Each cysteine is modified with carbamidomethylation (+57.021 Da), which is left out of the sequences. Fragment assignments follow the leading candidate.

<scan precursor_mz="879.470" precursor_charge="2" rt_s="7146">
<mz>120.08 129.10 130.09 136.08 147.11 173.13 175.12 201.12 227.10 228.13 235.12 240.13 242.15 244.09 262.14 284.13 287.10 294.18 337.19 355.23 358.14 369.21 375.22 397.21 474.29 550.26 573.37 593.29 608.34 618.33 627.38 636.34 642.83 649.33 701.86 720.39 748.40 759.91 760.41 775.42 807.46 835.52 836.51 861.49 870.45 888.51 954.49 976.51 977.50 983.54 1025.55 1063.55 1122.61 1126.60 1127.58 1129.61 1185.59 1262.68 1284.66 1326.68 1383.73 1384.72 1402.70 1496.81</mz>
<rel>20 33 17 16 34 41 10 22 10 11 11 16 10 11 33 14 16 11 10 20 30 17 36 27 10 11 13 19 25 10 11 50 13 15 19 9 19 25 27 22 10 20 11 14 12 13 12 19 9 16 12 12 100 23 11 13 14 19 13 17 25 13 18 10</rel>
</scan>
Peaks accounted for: 147.11 (y1 +K); 262.14 (y2 +D); 375.22 (y3 +L); 474.29 (y4 +V); 573.37 (y5 +V); 775.42 (y7 +SD); 888.51 (y8 +I); 1025.55 (y9 +H); 1122.61 (y10 +P); 759.91 (y14²⁺); 240.13 (b2 +(-17.03)-QK); 337.19 (b3 +P); 636.34 (b6 +EGL); 870.45 (b8 +PH); 983.54 (b9 +I); 1185.59 (b11 +SD); 593.29 (b11²⁺); 1284.66 (b12 +V); 642.83 (b12²⁺); 1383.73 (b13 +V); 1496.81 (b14 +L); 129.10 (y1-H2O); 130.09 (y1-NH3); 618.33 (b6-H2O); 608.34 (a6); 173.13 (internal IS-CO); 201.12 (internal IS); 227.10 (internal PE); 235.12 (internal PH); 284.13 (internal PEG); 397.21 (internal PEGL); 550.26 (internal PHISD); 649.33 (internal PHISDV); 760.41 (y14²⁺ isotope)
Top candidate: (-17.03)-QKPEGLPHISDVVLDK, probability 0.99
Chemical formula: C79H128N20O25
Theoretical neutral mass: 1756.9359 Da
Intensity explained: 63%
Cleavages seen: 11 of 15
Protein: Eukaryotic translation initiation factor 4 gamma 1 (EIF4G1, Q04637)
Location: 628-643
Organism: Homo sapiens
Residues whose order the peaks leave open: Q1-K2, E4-L6, S10-D11

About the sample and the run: Biological source: Homo sapiens. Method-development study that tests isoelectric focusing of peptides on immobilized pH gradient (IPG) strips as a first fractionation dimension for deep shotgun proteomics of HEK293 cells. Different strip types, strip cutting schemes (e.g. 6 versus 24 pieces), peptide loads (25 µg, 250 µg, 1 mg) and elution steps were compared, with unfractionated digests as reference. Acquired with HCD fragmentation.